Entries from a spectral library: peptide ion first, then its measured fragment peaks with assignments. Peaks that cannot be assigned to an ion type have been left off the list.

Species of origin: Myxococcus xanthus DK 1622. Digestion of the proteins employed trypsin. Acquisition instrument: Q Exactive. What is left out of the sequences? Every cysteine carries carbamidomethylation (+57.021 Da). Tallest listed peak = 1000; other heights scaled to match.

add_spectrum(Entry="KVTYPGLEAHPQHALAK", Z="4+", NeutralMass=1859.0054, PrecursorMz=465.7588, msms=[(129.102, 1000, "y1-H2O"), (764.440, 765, "y7"), (136.076, 742, "immonium Y"), (492.282, 633, "b4"), (147.113, 576, "y1"), (130.086, 380, "y1-NH3"), (218.150, 373, "y2"), (636.348, 354, "y12^2+"), (209.104, 309, "int(AH)"), (201.123, 309, "y2-NH3"), (646.356, 247, "b6"), (382.725, 213, "y7^2+"), (618.340, 204, "int(PQHALA)"), (185.129, 199, "int(AL)"), (329.218, 198, "b3"), (143.118, 194, "int(GL-CO)"), (684.874, 177, "y13^2+"), (155.081, 165, "int(PG)"), (338.145, 155, "int(EAH)"), (551.294, 151, "y10^2+"), (605.304, 147, "int(PGLEAH)"), (547.298, 147, "int(PQHAL)"), (542.288, 141, "y10-H2O^2+"), (157.134, 140, "int(AL-CO)"), (228.171, 133, "b2"), (451.254, 132, "y8^2+"), (171.113, 132, "int(GL)"), (402.271, 130, "y4"), (539.333, 129, "y5"), (486.771, 126, "y9^2+"), (434.214, 125, "int(AHPQ)"), (607.835, 123, "y11^2+"), (320.134, 121, "int(EAH-H2O)"), (331.234, 115, "y3"), (457.248, 113, "y13^3+ M+1"), (456.917, 112, "y13^3+"), (474.273, 97, "b4-H2O"), (363.178, 97, "int(HPQ)")])
Confidence: near certain, 99%